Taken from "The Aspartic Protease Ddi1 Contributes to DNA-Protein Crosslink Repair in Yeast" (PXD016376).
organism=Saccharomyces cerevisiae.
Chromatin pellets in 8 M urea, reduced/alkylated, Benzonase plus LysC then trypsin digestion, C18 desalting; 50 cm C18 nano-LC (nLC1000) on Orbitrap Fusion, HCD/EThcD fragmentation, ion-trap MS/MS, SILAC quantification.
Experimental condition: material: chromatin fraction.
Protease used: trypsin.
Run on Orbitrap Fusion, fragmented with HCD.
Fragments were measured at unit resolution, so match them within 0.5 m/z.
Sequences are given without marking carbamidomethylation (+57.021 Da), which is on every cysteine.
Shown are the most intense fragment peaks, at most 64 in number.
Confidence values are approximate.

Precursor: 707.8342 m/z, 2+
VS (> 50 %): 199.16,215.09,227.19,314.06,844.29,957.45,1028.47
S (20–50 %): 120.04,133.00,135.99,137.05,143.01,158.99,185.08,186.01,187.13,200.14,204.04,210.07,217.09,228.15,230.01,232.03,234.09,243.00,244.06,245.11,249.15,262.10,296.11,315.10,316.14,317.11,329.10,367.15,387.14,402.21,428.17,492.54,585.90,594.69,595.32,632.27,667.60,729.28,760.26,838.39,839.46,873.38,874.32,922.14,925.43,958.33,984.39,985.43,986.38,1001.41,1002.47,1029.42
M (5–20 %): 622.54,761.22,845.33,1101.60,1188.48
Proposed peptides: {"LLCALDNEESDK[Label:13C(6)15N(2)]": 0.85}
Modified residues: a heavy SILAC label on K12
Molecular formula: C51[13C]6H95N13[15N]2O24S
Mass error: +0.1 ppm
Explained intensity: 24%
Organism: Saccharomyces cerevisiae
Fragment matches: 199.16 is a2, 227.19 is b2, 387.14 is b3, 594.69 is y10++, 729.28 is y6, 844.29 is y7, 845.33 is y7 iso1, 957.45 is y8, 958.33 is y8 iso1, 1028.47 is y9, 1029.42 is y9 iso1, 1188.48 is y10